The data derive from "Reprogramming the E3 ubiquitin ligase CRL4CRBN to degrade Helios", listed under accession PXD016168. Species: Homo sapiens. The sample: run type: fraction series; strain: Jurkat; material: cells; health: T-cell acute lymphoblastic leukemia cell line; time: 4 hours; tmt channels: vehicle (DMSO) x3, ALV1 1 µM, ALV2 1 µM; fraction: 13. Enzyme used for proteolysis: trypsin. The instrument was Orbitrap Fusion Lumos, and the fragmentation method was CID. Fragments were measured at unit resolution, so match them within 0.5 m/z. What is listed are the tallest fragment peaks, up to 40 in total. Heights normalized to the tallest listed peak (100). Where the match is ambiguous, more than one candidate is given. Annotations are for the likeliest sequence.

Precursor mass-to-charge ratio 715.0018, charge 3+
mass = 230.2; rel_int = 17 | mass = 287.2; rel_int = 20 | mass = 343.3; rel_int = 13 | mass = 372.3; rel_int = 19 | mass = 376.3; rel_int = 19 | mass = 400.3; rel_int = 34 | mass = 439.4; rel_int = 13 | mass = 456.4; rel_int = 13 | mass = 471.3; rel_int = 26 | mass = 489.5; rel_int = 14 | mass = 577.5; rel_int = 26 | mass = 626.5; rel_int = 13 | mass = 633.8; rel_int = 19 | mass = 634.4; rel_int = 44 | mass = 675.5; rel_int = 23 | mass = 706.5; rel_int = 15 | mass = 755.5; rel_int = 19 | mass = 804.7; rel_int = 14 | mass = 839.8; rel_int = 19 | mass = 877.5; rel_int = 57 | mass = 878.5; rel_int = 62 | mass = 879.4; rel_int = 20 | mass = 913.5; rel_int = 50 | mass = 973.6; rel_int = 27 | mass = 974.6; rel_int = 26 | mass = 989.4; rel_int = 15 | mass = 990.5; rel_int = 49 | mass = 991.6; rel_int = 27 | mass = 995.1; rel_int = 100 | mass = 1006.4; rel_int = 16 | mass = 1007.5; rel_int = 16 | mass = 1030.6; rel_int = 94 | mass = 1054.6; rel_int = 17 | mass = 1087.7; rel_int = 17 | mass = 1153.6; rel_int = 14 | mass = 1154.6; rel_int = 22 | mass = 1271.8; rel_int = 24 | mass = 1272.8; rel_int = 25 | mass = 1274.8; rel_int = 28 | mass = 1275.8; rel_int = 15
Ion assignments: {"471.3": "b(2)", "577.5": "y(8)++", "633.8": "y(9)++", "634.4": "b(3)", "755.5": "y(11)++", "839.8": "b(11)++", "877.5": "b(5)", "878.5": "y(6)", "879.4": "y(6) isotope", "973.6": "b(6)-NH3", "989.4": "y(7)-NH3", "990.5": "b(6)", "991.6": "b(6) isotope", "1006.4": "y(7)", "1153.6": "y(8)"}
Leading candidate: (tmt)-QIYQDLFQDC(cam)HFYH
Assignment confidence: very high, 99%
Other possibilities: none
Modifications: a TMT 6/10/11-plex tag on the N-terminus and carbamidomethylation on C10
Formula: C96[13C]4H136N23[15N]O27S
Error: +0.2 ppm
Share of listed intensity explained: 40%
Bonds covered: 7 of 13
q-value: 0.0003
Species: Homo sapiens